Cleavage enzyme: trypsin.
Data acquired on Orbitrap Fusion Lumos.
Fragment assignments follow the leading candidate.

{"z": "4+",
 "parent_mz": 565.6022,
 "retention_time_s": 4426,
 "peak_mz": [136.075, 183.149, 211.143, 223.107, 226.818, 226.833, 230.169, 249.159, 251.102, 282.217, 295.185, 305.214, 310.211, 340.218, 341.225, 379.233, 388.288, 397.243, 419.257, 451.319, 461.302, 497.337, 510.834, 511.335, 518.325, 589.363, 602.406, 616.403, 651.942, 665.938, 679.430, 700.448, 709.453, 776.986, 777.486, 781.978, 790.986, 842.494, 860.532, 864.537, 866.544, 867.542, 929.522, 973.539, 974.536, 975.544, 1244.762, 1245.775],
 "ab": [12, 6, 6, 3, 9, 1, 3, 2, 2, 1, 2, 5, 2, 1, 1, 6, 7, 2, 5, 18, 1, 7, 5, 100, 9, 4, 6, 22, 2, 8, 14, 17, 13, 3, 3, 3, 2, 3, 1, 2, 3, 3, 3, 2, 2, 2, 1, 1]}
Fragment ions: 451.319 [y(1) +K[TMTpro]], 679.430 [y(3) +ID], 340.218 [y(3)++], 842.494 [y(4) +Y], 929.522 [y(5) +S], 419.257 [b(1) +[TMTpro]-N], 518.325 [b(2) +V], 589.363 [b(3) +A], 511.335 [b(4)++ +K[TMTpro]], 616.403 [b(6)++ +PL], 665.938 [b(7)++ +V], 709.453 [b(8)++ +S], 790.986 [b(9)++ +Y], 700.448 [b(8)-H2O++], 781.978 [b(9)-H2O++], 183.149 [internal-PL-CO], 211.143 [internal-PL], 223.107 [internal-SY-CO], 251.102 [internal-SY], 310.211 [internal-PLV], 397.243 [internal-PLVS], 136.075 [imm. Y], 305.214 [whole tag]
Shortlist:
#1 [TMTpro]-NVAK[TMTpro]PLVSYIDK[TMTpro] | almost certain, 99%
Modifications: a TMTpro tag on the N-terminus, a TMTpro tag on K4 and a TMTpro tag on K12
Molecular formula: C86[13C]21H178N18[15N]6O27
Monoisotopic mass: 2258.3820 Da
Bonds covered: 9 of 11
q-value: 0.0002